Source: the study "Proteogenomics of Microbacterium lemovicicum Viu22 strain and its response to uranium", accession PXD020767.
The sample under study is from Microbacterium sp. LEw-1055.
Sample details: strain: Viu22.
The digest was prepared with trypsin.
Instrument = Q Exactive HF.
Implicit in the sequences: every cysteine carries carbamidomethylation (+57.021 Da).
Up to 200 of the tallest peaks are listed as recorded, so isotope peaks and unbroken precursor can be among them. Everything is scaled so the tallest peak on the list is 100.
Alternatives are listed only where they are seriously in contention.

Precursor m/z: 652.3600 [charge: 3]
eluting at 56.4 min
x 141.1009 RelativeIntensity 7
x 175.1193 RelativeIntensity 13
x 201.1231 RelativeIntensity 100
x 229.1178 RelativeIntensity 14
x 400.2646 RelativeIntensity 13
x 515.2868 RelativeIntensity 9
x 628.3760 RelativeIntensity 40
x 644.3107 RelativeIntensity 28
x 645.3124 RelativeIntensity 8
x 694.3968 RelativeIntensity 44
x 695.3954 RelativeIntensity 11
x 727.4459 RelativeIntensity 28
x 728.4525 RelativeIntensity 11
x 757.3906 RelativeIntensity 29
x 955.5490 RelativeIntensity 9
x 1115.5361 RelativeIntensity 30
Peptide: RQGSSAGLTAADLVLDRPK
Certainty: strong
Mods: none; Chemical formula: C82H143N27O28; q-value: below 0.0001; Order not shown by the fragments: R1-G7, T9-A11, R17-K19
Labelled peaks:
ion	m/z
y_3	400.26
y_4	515.29
y_5	628.38
y_6	727.45
y_8	955.55
b_7	644.31
b_8	757.39
b_12	1115.54
internal DL-CO	201.12
internal DL	229.12
b_7 isotope	645.31
y_6 isotope	728.45